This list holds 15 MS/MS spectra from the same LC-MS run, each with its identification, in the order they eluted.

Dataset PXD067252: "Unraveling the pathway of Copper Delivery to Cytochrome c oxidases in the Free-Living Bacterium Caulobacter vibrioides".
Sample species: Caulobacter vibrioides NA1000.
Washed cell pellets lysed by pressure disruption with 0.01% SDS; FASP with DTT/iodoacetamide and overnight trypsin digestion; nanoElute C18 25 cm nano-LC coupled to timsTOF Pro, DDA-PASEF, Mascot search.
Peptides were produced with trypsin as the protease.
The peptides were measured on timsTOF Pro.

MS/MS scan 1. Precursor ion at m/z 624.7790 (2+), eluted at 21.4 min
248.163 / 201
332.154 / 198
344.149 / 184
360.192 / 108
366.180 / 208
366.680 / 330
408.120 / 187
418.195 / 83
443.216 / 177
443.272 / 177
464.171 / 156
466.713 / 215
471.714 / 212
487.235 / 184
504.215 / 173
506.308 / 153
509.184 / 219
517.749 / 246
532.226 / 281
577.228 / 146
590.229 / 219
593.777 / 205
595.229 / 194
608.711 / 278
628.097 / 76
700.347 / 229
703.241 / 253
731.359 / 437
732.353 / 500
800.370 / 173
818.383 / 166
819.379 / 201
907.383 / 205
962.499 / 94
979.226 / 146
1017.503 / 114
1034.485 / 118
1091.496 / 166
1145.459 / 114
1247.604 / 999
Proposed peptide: VDESSPIC(+57.02)DAR [90%]
Error: -1.4 ppm; Protein match: Pilus assembly ATPase CpaF (cpaF, A0A0H3CDS2); Location: 207-217
Matched peaks: 344.149 [b3] | 366.180 [y6^2] | 731.359 [y6] | 800.370 [y7-H2O] | 818.383 [y7]

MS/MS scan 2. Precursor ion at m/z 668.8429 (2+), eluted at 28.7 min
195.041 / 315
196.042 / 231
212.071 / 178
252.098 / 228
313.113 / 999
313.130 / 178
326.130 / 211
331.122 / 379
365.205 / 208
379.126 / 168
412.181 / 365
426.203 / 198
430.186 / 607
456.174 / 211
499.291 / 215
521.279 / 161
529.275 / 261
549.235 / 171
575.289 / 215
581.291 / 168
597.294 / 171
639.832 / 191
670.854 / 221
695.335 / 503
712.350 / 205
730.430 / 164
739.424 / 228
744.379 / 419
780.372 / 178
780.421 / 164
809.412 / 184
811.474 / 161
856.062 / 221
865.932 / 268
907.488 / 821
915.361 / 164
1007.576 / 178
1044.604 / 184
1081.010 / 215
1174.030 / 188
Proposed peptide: NDTVVLSSGM(+15.99)IGK [90%]
Error: +0.6 ppm; Protein match: Sec translocon accessory complex subunit YajC (CCNA_02071, A0A0H3CB17); Location: 48-60
Matched peaks: 313.113 [b3-H2O] | 331.122 [b3] | 379.126 [int(SSGM(+15.99))] | 412.181 [b4-H2O] | 430.186 [b4] | 521.279 [y5] | 695.335 [y7] | 712.350 [b7-NH3] | 907.488 [y9]

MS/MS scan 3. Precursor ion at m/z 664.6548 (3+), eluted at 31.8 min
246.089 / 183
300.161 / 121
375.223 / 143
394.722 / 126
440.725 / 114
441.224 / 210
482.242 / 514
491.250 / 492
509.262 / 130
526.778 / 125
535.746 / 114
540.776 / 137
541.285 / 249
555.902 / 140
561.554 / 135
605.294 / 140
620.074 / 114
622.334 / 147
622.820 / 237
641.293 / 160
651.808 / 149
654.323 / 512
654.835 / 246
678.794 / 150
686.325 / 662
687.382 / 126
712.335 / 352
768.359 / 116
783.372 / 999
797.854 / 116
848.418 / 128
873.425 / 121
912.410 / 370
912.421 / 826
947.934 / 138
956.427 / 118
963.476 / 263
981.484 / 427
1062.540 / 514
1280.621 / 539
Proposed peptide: VM(+15.99)RPGEPPTVEAAEAM(+15.99)FK [99%]
Error: -3.3 ppm; Protein match: DNA-directed RNA polymerase subunit beta (rpoB, B8GZW7); Location: 377-394
Matched peaks: 375.223 [a3] | 440.725 [b8^2] | 441.224 [y3] | 482.242 [b9-H2O^2] | 491.250 [b9^2] | 540.776 [b10^2] | 605.294 [b11^2] | 641.293 [y5] | 686.325 [b6] | 712.335 [y6] | 783.372 [b7] | 873.425 [y16^2] | 912.410 [y8] | 963.476 [b9-H2O] | 981.484 [b9] | 1062.540 [b10-H2O] | 1280.621 [b12]

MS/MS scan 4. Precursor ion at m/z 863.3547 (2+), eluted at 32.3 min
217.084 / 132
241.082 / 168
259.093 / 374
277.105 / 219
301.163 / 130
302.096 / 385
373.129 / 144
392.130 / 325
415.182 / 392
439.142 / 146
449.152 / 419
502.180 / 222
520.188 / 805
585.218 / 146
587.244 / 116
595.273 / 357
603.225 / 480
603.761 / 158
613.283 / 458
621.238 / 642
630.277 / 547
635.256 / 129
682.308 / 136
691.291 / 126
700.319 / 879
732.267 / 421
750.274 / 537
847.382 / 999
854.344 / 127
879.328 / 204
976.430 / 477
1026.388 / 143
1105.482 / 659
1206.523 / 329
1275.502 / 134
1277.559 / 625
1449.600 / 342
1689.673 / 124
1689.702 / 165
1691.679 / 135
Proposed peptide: LEGDPTSFEETAGDEE [99%]
Error: +2.8 ppm; Protein match: DUF3253 domain-containing protein (CCNA_03897, A0A0H3ICZ1); Location: 80-95
Matched peaks: 259.093 [y2-H2O] | 277.105 [y2] | 392.130 [y3] | 415.182 [b4] | 449.152 [y4] | 502.180 [y5-H2O] | 520.188 [y5] | 595.273 [b6-H2O] | 603.225 [y6-H2O] | 613.283 [b6] | 621.238 [y6] | 682.308 [b7-H2O] | 691.291 [int(PTSFEE)] | 700.319 [b7] | 732.267 [y7-H2O] | 750.274 [y7] | 847.382 [b8] | 854.344 [prec-H2O^2] | 879.328 [y8] | 976.430 [b9] | 1026.388 [y9] | 1105.482 [b10] | 1206.523 [b11] | 1277.559 [b12] | 1449.600 [b14]

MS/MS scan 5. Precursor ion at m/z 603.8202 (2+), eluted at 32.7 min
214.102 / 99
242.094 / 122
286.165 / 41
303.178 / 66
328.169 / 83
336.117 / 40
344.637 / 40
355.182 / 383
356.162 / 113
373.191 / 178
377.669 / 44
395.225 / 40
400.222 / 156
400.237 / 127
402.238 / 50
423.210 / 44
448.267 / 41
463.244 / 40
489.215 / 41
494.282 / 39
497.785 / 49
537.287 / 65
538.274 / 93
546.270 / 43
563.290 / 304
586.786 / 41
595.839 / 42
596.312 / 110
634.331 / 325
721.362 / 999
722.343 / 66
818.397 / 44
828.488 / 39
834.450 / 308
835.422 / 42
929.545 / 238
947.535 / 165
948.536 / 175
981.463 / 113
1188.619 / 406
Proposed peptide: QMLLSAYPQR [99%]
Error: +2.6 ppm; Protein match: NAD(P)H:FMN oxidoreductase family protein (CCNA_01516, A0A0H3C7J6); Location: 112-121
Matched peaks: 242.094 [b2-H2O] | 303.178 [y2] | 355.182 [b3-H2O] | 356.162 [b3-NH3] | 373.191 [b3] | 400.237 [y3] | 546.270 [y4-NH3] | 563.290 [y4] | 634.331 [y5] | 721.362 [y6] | 834.450 [y7] | 947.535 [y8] | 948.536 [y8 M+1]

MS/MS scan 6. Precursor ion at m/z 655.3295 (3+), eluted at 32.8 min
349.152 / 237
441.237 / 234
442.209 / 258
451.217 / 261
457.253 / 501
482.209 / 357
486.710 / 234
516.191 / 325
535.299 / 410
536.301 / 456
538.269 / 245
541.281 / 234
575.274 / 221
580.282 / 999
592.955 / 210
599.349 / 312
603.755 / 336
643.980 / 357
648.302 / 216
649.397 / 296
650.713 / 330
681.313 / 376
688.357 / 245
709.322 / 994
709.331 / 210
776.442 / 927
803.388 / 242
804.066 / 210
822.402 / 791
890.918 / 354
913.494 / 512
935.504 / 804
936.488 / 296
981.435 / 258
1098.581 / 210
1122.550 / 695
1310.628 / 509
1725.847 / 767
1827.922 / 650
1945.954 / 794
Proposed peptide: HTAANANWNAHQLFNVR [90%]
Error: +5.4 ppm; Protein match: Undecaprenyl-phosphomannose:protein mannosyltransferase (CCNA_00209, A0A0H3C413); Location: 235-251
Matched peaks: 457.253 [y7^2] | 482.209 [b9-NH3^2] | 535.299 [y4] | 541.281 [y9-NH3^2] | 776.442 [y6] | 913.494 [y7] | 1098.581 [y9] | 1725.847 [y15]

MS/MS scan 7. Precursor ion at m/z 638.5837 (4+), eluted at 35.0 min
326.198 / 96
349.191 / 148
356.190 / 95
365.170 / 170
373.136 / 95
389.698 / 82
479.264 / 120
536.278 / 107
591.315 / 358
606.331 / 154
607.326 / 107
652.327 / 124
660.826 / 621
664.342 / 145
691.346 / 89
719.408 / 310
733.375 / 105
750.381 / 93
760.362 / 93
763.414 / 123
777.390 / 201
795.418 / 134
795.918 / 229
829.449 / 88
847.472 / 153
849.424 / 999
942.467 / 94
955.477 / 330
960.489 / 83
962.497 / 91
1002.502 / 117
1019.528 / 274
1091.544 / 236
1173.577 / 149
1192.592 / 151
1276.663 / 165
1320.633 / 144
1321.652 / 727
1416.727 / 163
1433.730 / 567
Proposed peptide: NQIVHEGAIGVLGATDEQKLEMAK [99%]
Error: -2.2 ppm; Protein match: Membrane protein insertase YidC (yidC, B8H1E8); Location: 221-244
Matched peaks: 349.191 [y3] | 356.190 [b3] | 373.136 [int(DEQ)] | 389.698 [b7^2] | 479.264 [int(IVHE)] | 591.315 [y5] | 660.826 [y12^2] | 719.408 [y6] | 760.362 [b7-H2O] | 795.418 [y15^2] | 795.918 [y15^2 M+1] | 829.449 [y7-H2O] | 847.472 [y7] | 849.424 [b8] | 962.497 [b9] | 1002.502 [b10-NH3] | 1019.528 [b10] | 1091.544 [y9] | 1192.592 [y10] | 1320.633 [y12] | 1416.727 [y13-NH3] | 1433.730 [y13]

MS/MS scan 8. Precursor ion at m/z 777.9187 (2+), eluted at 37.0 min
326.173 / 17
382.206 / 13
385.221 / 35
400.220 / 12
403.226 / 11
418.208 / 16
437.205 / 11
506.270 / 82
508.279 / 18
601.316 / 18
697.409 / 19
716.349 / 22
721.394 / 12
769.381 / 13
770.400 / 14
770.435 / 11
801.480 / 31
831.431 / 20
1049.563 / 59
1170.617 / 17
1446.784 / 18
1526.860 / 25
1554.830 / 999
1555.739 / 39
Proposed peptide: RLDLPEPLDAPYR [90%]
Error: +1.7 ppm; Protein match: Cyclic di-GMP effector protein PopA (popA, A0A0H3C8I4); Location: 139-151
Matched peaks: 385.221 [b3] | 418.208 [y3-NH3] | 506.270 [y4] | 831.431 [y7] | 1049.563 [b9] | 1170.617 [y10] | 1554.830 [prec]

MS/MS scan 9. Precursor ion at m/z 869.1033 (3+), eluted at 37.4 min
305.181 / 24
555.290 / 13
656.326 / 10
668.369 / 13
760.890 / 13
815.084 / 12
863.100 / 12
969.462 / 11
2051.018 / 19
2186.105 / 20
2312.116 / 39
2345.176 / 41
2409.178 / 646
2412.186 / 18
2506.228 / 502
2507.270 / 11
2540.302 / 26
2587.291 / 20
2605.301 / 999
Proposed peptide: VPPGGFIAM(+15.99)AQPLKDGQVTFDDGTK [90%]
Error: -0.5 ppm; Protein match: Cytochrome c1 (CCNA_00507, A0A0H3C704); Location: 201-225
Matched peaks: 305.181 [y3] | 555.290 [b6] | 668.369 [b7] | 760.890 [y14^2] | 863.100 [prec-H2O^3] | 969.462 [y18^2] | 2051.018 [y19] | 2186.105 [b21] | 2312.116 [y22] | 2345.176 [y23-CH4SO] | 2409.178 [y23] | 2506.228 [y24] | 2605.301 [prec]

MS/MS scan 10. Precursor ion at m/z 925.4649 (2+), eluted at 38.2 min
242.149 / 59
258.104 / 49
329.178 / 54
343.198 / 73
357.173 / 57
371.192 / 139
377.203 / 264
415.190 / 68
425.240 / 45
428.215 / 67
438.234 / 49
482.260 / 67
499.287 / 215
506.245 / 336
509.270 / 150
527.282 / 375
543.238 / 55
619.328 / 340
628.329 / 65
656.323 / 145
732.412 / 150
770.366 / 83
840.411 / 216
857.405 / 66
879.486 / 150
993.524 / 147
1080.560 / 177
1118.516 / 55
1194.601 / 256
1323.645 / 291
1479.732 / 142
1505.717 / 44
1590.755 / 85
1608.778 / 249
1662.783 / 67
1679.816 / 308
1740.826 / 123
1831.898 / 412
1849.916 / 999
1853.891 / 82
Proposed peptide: GIAEGVENSNFLLETEK [99%]
Error: +2.6 ppm; Protein match: Homoserine kinase (thrB, B8H4W6); Location: 29-45
Matched peaks: 242.149 [b3] | 343.198 [a4] | 371.192 [b4] | 377.203 [y3] | 428.215 [b5] | 499.287 [a6] | 506.245 [y4] | 509.270 [b6-H2O] | 527.282 [b6] | 619.328 [y5] | 628.329 [a7] | 656.323 [b7] | 732.412 [y6] | 770.366 [b8] | 840.411 [y15^2] | 857.405 [b9] | 879.486 [y7] | 993.524 [y8] | 1080.560 [y9] | 1118.516 [b11] | 1194.601 [y10] | 1323.645 [y11] | 1479.732 [y13] | 1590.755 [y14-H2O] | 1608.778 [y14] | 1662.783 [y15-NH3] | 1679.816 [y15] | 1849.916 [prec]

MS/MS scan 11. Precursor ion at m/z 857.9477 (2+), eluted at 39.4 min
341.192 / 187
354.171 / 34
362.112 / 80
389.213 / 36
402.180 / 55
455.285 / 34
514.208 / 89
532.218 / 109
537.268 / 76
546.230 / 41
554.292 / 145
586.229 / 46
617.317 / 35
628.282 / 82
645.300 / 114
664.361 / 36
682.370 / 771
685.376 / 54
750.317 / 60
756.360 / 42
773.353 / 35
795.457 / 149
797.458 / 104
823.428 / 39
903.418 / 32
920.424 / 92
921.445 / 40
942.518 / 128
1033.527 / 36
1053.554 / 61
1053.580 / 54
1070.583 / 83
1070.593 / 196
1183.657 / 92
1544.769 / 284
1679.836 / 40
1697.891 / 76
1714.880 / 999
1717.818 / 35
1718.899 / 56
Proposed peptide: AVNSC(+57.02)IQFLPMLHGK [99%]
Error: +6.6 ppm; Protein match: Xanthine dehydrogenase small subunit (CCNA_02702, A0A0H3CB95); Location: 66-80
Matched peaks: 341.192 [y3] | 354.171 [b4-H2O] | 362.112 [int(NSC(+57.02))] | 402.180 [int(C(+57.02)IQ)] | 514.208 [b5-H2O] | 532.218 [b5] | 628.282 [b6-NH3] | 645.300 [b6] | 682.370 [y6] | 773.353 [b7] | 795.457 [y7] | 903.418 [b8-NH3] | 920.424 [b8] | 942.518 [y8] | 1033.527 [b9] | 1053.554 [y9-NH3] | 1070.583 [y9] | 1183.657 [y10] | 1544.769 [y13] | 1714.880 [prec]

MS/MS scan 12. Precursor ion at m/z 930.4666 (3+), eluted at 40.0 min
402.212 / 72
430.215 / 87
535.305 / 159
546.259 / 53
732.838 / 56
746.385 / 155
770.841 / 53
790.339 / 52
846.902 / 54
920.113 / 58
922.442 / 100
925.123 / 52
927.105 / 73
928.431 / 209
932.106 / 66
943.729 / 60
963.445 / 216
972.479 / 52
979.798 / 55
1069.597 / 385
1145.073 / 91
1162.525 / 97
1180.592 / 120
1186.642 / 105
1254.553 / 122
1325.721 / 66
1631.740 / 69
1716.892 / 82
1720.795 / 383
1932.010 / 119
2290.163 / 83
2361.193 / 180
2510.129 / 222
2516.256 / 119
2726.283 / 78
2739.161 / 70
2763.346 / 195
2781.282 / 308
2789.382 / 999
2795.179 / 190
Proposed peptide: MAAGVANDAGPGHMLAAGGAPLLSLQQDR [90%]
Error: +1.1 ppm; Protein match: ADP-heptose LPS heptosyltransferase (CCNA_01930, A0A0H3C9G5); Location: 250-278
Matched peaks: 430.215 [b5] | 535.305 [y9^2] | 546.259 [y4] | 732.838 [b16^2] | 746.385 [y6] | 1069.597 [y9] | 1145.073 [y23^2] | 1180.592 [y24^2] | 1325.721 [y13] | 1631.740 [b19-H2O] | 1720.795 [b20] | 1932.010 [y19] | 2516.256 [y26] | 2789.382 [prec]

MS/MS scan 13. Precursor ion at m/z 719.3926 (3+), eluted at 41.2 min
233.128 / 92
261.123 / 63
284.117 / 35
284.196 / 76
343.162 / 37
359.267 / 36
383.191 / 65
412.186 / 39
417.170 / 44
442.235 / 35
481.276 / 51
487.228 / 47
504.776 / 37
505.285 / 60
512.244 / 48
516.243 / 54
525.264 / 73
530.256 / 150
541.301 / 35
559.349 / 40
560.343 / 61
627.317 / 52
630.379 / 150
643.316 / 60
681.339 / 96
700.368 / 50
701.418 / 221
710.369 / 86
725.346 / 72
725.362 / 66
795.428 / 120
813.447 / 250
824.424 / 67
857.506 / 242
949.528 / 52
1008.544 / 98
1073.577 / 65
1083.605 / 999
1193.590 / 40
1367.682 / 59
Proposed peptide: ALVTNSNLPYPEGVAAAEVLK [90%]
Error: +1.6 ppm; Protein match: Oligopeptide transporter (CCNA_02729, A0A0H3CBB6); Location: 126-146
Matched peaks: 233.128 [int(PY-CO)] | 261.123 [int(PY)] | 284.196 [b3] | 343.162 [int(AAAE)] | 359.267 [y3] | 383.191 [int(PEGV)] | 417.170 [int(TNSN)] | 481.276 [b5-H2O] | 525.264 [int(PEGVAA)] | 559.349 [y5] | 630.379 [y6] | 700.368 [b7] | 701.418 [y7] | 795.428 [b8-H2O] | 813.447 [b8] | 857.506 [y9] | 1073.577 [b10] | 1083.605 [y11]

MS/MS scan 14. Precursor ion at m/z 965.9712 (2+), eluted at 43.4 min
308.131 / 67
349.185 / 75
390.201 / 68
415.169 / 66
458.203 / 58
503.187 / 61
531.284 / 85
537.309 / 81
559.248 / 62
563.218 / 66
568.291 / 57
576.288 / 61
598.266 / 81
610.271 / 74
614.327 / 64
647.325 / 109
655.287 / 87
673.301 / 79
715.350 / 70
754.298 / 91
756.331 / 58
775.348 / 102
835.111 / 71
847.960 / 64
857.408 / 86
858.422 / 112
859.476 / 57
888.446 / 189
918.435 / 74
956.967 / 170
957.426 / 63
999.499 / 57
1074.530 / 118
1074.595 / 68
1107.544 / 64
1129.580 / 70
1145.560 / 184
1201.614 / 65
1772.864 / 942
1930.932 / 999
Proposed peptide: ASPC(+57.02)SIGLAWIEDGEVAR [90%]
Error: +1.2 ppm; Protein match: DNA polymerase III epsilon-like protein (CCNA_01591, A0A0H3C7T5); Location: 23-40
Matched peaks: 503.187 [b5] | 531.284 [y5] | 598.266 [b6-H2O] | 655.287 [b7-H2O] | 673.301 [b7] | 775.348 [y7] | 857.408 [b9] | 888.446 [y8] | 956.967 [prec-H2O^2] | 1074.530 [y9] | 1145.560 [y10] | 1772.864 [y16] | 1930.932 [prec]

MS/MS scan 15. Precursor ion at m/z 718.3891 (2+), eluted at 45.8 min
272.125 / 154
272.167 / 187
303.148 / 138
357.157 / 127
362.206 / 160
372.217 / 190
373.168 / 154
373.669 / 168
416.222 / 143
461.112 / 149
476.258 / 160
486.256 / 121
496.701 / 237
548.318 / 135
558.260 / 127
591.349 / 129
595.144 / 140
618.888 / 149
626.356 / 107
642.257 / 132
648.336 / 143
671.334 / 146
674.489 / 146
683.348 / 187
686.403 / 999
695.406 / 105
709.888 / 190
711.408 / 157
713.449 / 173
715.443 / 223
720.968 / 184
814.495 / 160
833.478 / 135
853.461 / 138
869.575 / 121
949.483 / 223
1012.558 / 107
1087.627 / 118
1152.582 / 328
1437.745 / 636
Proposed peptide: ALVGFDFPLGFPR [90%]
Error: -1.6 ppm; Protein match: Molybdopterin-guanine dinucleotide biosynthesis protein A (CCNA_02098, A0A0H3C9I1); Location: 70-82
Matched peaks: 272.167 [y2] | 476.258 [y4] | 686.403 [y6] | 709.888 [prec-NH3^2] | 833.478 [y7] | 1152.582 [y10]